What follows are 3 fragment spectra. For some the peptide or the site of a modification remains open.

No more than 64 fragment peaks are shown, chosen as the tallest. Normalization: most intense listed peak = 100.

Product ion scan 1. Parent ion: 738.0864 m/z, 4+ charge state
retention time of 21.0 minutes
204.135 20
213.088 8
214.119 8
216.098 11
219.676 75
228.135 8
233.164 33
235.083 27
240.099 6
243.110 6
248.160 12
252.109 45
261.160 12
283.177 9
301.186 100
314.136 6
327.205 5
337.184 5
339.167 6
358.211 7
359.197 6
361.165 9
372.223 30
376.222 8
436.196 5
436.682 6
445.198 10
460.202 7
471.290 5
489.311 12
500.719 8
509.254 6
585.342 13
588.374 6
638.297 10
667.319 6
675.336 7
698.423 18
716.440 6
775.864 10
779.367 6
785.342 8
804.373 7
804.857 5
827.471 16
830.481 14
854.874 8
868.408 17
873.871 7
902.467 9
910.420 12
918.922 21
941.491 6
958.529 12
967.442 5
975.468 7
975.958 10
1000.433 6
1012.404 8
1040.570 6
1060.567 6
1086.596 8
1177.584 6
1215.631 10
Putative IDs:
* NHKEEM[Oxidation]SQLTGQNSGDVNVEINVAPGK with a calcium ion in place of two protons (+37.947 Da); the site is not settled: 90%
Ions assigned:
ion	m/z
y2	204.14
int VN	214.12
int SQ	216.10
int IN	228.14
b2-NH3	235.08
int QN	243.11
b2	252.11
y3-H2O	283.18
y3	301.19
int INV	327.21
y4	372.22
b7++	436.68
y5	471.29
b8++	500.72
b4	509.25
y6	585.34
b5	638.30
y7	698.42
y15++	775.86
y8	827.47
y17++	868.41
y18-NH3++	910.42
y18++	918.92
y19++	975.47
b8	1000.43
b18++	1012.40
y10	1040.57

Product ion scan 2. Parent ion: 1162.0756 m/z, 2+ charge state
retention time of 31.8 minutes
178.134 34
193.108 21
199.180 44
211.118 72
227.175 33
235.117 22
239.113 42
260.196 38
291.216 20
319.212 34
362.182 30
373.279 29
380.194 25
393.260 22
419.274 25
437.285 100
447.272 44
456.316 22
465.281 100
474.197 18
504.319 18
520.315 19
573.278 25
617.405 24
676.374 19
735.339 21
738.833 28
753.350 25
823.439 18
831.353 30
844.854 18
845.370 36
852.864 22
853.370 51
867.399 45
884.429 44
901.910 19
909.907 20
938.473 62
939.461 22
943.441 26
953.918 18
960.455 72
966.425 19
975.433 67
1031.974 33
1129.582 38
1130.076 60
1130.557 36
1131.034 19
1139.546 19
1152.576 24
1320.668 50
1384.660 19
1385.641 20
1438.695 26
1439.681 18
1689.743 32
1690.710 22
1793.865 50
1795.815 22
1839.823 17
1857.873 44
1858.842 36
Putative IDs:
* IITHPNFNGNTLDNDIM[Oxidation]LIK + an aluminium ion in place of three protons (+23.958 Da) (site open): 40%
Ions assigned:
ion	m/z
a2	199.18
b2	227.18
y2	260.20
y3	373.28
a4	437.29
b4-H2O	447.27
y4-CH4SO	456.32
b4	465.28
y4	520.32
b6	676.37
b7	823.44
y16	1858.84

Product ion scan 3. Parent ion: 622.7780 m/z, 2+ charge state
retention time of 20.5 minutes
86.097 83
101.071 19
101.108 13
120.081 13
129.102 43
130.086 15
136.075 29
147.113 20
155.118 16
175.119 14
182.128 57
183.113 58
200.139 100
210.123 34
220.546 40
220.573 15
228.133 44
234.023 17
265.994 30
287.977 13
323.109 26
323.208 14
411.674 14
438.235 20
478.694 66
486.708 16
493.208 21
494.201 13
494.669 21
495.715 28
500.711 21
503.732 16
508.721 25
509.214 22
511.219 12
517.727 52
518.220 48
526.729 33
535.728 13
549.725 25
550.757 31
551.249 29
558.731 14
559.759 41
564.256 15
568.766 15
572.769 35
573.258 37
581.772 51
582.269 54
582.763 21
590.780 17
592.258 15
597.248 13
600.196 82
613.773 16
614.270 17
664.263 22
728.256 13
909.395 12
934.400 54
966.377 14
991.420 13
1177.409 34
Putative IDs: unidentified

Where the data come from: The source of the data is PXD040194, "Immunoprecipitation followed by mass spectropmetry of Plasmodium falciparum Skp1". Sample organism: Plasmodium falciparum 3D7. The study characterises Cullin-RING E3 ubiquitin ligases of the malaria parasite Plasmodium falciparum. Saponin-isolated asexual parasites lysed in NP-40 buffer; GFP-Trap immunoprecipitation; SDS elution, short-stacked SDS-PAGE band, in-gel trypsin digestion; LC-MS/MS on Q Exactive HF with HCD fragmentation; Proteome Discoverer/Sequest HT results. The sample was digested using trypsin. MS instrument: Q Exactive HF | fragmentation: HCD.